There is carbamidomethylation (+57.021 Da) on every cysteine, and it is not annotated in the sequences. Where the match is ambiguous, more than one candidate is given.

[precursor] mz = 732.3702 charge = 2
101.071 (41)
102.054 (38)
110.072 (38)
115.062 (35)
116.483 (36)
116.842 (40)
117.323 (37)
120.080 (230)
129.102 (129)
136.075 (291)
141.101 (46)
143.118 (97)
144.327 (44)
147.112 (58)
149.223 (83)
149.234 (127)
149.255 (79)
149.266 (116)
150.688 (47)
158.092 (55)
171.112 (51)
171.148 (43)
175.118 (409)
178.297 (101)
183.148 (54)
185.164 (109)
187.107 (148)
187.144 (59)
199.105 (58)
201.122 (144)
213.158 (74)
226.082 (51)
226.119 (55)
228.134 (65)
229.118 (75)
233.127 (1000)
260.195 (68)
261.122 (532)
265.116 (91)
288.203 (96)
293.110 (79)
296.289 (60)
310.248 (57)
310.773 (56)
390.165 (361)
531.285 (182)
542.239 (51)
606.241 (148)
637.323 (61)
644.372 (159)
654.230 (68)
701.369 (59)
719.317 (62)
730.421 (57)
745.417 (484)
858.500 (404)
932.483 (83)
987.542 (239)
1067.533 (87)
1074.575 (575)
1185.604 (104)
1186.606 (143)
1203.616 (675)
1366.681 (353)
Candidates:
1) PYESEITLNIER [very strong, 99%]
PTMs: none
Molecular formula: C64H102N16O23
Theoretical neutral mass: 1462.7304 Da
Precursor error: -3.1 ppm
Share of listed intensity explained: 67%
Organism: Methanococcus maripaludis
Peptide ends: one end was not made by the enzyme
Order taken from the database: N9-E11
Peak annotations: 102.054 -> immonium E; 136.075 -> immonium Y; 158.092 -> y1-NH3+; 175.118 -> y1+; 228.134 -> internal LN; 233.127 -> a2+; 261.122 -> b2+; 265.116 -> internal YE-CO; 293.110 -> internal YE; 390.165 -> b3+; 531.285 -> y4+; 606.241 -> b5+; 644.372 -> y5+; 719.317 -> b6+; 745.417 -> y6+; 858.500 -> y7+; 987.542 -> y8+; 1074.575 -> y9+; 1185.604 -> y10-H2O+; 1186.606 -> y10-H2O+ M+1; 1203.616 -> y10+; 1366.681 -> y11+

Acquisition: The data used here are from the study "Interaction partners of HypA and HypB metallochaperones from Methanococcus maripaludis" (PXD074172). The biological source of the sample is Methanococcus maripaludis. Sample conditions: material: Strep-Tactin affinity-purified protein complexes. The proteins were cleaved with trypsin. The measurements were made on Orbitrap Fusion Lumos.